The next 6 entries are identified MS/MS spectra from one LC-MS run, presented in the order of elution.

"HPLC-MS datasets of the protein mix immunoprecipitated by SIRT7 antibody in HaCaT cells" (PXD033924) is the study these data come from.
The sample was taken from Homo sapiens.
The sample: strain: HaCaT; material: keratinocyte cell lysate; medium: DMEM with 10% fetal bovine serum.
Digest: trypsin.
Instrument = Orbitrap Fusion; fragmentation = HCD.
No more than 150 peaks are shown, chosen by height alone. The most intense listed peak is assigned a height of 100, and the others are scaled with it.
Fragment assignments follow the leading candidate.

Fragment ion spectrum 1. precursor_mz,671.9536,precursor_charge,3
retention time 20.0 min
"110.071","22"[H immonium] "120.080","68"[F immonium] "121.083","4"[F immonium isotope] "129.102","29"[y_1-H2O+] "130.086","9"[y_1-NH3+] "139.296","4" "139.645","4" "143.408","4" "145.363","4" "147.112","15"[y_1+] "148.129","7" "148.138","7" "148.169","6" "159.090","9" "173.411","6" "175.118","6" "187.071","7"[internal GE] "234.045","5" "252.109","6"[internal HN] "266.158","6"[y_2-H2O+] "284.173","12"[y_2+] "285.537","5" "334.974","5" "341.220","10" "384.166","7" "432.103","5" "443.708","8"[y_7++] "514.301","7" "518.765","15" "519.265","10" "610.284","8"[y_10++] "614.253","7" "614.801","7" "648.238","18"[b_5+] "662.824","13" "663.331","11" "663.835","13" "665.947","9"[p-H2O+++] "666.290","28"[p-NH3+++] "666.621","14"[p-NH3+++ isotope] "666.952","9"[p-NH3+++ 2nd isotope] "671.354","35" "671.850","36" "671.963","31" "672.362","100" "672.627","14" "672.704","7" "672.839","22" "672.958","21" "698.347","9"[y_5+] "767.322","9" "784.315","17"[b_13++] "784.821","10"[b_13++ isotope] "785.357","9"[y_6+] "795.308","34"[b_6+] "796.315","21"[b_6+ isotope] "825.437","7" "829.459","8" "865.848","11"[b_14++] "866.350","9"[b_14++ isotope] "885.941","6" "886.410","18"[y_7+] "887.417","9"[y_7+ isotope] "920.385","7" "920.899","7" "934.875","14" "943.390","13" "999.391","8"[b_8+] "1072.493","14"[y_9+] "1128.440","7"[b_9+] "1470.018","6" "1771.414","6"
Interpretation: C[+71.0371]RDDSFFGETSHNYHK (90%)

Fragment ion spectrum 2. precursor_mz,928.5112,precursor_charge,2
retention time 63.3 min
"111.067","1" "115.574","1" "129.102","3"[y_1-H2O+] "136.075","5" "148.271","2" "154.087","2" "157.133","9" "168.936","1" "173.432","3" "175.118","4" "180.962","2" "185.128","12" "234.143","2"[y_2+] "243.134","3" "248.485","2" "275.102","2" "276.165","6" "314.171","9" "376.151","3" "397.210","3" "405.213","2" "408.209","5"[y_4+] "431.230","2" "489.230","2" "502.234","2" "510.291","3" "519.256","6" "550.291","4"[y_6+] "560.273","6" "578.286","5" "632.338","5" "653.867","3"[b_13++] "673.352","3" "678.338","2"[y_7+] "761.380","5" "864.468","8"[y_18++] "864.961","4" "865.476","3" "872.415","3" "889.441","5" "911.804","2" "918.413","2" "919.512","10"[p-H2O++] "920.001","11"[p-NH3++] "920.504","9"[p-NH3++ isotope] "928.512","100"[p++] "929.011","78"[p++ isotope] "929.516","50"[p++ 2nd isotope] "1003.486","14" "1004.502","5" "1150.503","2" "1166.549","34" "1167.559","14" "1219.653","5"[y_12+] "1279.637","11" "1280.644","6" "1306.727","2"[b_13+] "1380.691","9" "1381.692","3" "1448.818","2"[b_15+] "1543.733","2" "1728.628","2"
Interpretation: KPAGPSVSELIVQAASSSK (90%)
Probably mixed in: ALEYTIYNQELNETR [z=2] - y_1+ 175.12, b_2+ 185.13, y_2+ 276.17, b_3+ 314.17, b_5+ 578.29, y_5+ 632.34, y_6+ 761.38, y_7+ 889.44, y_8+ 1003.49, y_9+ 1166.55, y_12+ 1543.73

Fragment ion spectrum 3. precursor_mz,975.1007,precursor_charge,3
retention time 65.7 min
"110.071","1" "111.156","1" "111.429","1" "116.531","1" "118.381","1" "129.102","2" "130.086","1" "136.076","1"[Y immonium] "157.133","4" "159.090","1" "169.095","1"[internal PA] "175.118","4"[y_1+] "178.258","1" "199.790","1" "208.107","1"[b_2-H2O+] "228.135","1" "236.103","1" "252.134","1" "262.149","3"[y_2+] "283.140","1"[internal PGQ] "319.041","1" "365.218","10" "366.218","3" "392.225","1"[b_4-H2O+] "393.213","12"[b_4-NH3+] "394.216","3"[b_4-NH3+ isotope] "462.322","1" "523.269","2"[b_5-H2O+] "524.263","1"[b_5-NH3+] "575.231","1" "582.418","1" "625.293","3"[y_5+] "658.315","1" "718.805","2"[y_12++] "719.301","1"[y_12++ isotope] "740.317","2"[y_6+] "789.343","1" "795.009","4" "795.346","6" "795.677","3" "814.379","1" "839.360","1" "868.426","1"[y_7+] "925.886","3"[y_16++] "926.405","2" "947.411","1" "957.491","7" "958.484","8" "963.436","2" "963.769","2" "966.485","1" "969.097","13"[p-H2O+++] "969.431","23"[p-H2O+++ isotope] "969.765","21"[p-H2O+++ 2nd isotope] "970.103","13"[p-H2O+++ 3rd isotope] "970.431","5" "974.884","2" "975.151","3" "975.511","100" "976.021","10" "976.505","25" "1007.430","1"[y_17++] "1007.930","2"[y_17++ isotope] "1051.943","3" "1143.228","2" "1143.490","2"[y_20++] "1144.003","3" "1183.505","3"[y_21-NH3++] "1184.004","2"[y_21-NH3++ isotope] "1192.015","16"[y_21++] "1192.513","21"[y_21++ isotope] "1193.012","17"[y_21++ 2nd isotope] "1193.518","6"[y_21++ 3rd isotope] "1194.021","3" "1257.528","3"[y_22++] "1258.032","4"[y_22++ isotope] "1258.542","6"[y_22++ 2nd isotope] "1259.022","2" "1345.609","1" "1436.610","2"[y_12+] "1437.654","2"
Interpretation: QPAIMPGQSYGLEDGSC[+71.0371]SYKDFSESR (90%)

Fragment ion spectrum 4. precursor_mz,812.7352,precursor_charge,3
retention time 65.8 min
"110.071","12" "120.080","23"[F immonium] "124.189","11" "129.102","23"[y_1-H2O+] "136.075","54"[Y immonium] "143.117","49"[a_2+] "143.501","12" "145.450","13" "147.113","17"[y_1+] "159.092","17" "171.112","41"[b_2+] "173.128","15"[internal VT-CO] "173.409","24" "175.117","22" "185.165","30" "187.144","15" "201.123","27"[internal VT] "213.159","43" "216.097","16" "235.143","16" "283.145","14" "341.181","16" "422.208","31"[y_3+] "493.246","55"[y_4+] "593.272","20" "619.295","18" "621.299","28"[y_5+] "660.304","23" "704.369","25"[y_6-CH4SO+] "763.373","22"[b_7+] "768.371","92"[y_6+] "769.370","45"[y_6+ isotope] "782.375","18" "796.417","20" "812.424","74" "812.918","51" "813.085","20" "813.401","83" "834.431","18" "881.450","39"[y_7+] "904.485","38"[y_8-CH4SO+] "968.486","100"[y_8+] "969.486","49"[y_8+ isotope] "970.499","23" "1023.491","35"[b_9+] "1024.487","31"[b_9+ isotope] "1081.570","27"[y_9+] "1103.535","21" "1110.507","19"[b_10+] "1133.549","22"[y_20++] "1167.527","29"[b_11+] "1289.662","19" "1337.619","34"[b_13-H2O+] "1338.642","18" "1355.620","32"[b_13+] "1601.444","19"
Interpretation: AVTGYRDPYSGSTISLFQAM(ox)QK (99%)

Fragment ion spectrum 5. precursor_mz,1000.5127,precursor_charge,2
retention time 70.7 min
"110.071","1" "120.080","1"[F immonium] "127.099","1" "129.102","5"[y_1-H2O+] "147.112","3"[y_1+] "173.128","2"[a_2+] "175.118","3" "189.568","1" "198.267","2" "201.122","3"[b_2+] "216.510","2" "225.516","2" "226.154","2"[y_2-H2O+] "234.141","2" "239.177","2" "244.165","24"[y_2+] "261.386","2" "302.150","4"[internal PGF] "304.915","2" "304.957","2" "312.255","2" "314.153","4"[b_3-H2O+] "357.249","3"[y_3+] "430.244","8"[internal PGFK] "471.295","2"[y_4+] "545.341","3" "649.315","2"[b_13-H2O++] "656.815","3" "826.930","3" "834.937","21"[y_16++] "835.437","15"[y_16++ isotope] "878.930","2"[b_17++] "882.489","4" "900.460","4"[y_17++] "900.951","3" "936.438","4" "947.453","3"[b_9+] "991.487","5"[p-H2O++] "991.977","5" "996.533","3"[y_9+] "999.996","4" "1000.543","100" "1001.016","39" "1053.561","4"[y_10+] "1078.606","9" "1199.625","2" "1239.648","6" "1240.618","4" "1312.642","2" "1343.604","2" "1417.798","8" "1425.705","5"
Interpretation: ISMPGFKGEGPDVDVNLPK (90%)

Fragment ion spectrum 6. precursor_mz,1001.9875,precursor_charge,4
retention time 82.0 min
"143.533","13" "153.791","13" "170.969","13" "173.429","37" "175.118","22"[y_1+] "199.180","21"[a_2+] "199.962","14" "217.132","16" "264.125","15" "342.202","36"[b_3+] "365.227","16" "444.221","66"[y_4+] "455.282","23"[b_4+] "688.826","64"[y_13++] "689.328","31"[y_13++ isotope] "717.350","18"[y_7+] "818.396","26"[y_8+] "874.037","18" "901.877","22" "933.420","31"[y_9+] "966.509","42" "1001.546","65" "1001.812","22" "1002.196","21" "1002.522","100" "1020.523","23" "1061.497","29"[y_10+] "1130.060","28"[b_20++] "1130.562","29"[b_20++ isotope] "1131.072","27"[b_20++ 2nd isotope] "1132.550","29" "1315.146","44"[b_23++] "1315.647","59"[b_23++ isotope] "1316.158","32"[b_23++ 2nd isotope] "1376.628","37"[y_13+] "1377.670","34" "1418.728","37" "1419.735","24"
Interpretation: ILDILGETC[+71.0371]KSEPVKEESSELEQPFAQDTSSVGPDR (90%)